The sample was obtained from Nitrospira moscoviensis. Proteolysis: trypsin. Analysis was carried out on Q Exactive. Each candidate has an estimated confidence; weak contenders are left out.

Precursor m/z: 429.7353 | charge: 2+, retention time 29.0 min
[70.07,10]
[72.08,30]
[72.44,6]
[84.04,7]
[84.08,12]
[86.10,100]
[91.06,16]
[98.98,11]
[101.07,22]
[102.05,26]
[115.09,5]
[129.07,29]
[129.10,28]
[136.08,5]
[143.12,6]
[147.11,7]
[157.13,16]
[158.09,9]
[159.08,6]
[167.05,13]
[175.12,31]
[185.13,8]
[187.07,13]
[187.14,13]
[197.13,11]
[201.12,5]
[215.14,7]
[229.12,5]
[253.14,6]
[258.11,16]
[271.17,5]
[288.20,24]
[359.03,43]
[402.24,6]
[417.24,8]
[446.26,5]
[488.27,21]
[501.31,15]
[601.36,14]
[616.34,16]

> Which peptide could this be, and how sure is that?
- AGELAELR, probability 0.99

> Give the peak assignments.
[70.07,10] [?]
[72.08,30] [?]
[72.44,6] [?]
[84.04,7] [E-18 immonium]
[84.08,12] [?]
[86.10,100] [L/I immonium]
[91.06,16] [?]
[98.98,11] [?]
[101.07,22] [a2]
[102.05,26] [E immonium]
[115.09,5] [?]
[129.07,29] [b2]
[129.10,28] [?]
[136.08,5] [?]
[143.12,6] [?]
[147.11,7] [?]
[157.13,16] [internal LA-28]
[158.09,9] [y1-17]
[159.08,6] [internal GE-28]
[167.05,13] [?]
[175.12,31] [y1]
[185.13,8] [internal LA]
[187.07,13] [internal GE]
[187.14,13] [?]
[197.13,11] [?]
[201.12,5] [?]
[215.14,7] [?]
[229.12,5] [?]
[253.14,6] [?]
[258.11,16] [b3]
[271.17,5] [y2-17]
[288.20,24] [y2]
[359.03,43] [?]
[402.24,6] [?]
[417.24,8] [y3]
[446.26,5] [?]
[488.27,21] [?]
[501.31,15] [?]
[601.36,14] [y5]
[616.34,16] [?]

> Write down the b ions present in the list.
b2 and b3.

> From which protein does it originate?
Toxin-antitoxin system, toxin component, PIN family (NITMOv2_1542, A0A0K2GBK9), residues 88 to 95.

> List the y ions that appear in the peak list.
y1, y2, y3 and y5.

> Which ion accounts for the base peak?
At m/z 86.10 the ion is L/I immonium, which denotes the immonium ion of leucine or isoleucine.